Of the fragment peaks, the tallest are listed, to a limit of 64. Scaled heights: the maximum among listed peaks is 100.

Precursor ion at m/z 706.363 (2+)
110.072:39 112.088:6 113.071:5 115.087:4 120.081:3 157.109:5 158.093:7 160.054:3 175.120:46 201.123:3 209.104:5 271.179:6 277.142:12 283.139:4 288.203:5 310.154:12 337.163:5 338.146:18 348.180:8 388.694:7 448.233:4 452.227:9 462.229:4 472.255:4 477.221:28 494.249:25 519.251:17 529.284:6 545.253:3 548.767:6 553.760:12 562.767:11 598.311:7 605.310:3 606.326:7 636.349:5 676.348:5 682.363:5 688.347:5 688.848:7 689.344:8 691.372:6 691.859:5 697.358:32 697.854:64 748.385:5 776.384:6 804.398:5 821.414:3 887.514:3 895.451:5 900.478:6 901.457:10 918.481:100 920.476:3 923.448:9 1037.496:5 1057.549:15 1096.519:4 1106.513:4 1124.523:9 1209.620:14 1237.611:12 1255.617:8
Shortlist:
1) [+42.0106]-SAHRPNAFNSLR (0.99)
Molecular formula: C60H94N22O18; Calculated mass: 1410.7116 Da; Neutral mass: 1410.711 Da; Order taken from the database: S1-A2, P5-A7
Identified fragments: [(110.072, "imm. H"), (112.088, "imm. R-NH3"), (120.081, "imm. F"), (157.109, "y1-H2O"), (158.093, "y1-NH3"), (175.120, "y1"), (201.123, "internal SL"), (209.104, "internal AH"), (271.179, "y2-NH3"), (283.139, "internal PNA"), (288.203, "y2"), (310.154, "a3"), (338.146, "b3"), (388.694, "b7++"), (462.229, "b8++"), (472.255, "y4-NH3"), (477.221, "b4-NH3"), (494.249, "b4"), (519.251, "b9++"), (529.284, "y9-NH3++"), (553.760, "b10-H2O++"), (562.767, "b10++"), (606.326, "y10++"), (636.349, "y5"), (697.358, "precursor-H2O++"), (697.854, "precursor-NH3++"), (748.385, "a7"), (776.384, "b7"), (804.398, "y7-NH3"), (895.451, "a8"), (900.478, "y8-H2O"), (901.457, "y8-NH3"), (918.481, "y8"), (923.448, "b8"), (1037.496, "b9"), (1057.549, "y9-NH3"), (1106.513, "b10-H2O"), (1124.523, "b10"), (1209.620, "a11"), (1237.611, "b11")]

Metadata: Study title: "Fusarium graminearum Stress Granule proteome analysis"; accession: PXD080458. Biological source: Fusarium graminearum. The study characterises heat shock-induced stress granule-like structures in the wheat pathogen Fusarium graminearum, using purification followed by RNA-seq and proteomics. Proteins in the stress granule-enriched fraction were compared with whole-cell lysate under heat shock to find putative stress granule components, such as the mRNA export factor FgYra1. Conditions of this sample: extract: stress granule-enriched fraction. Proteolysis: trypsin. For these measurements the instrument was Q Exactive.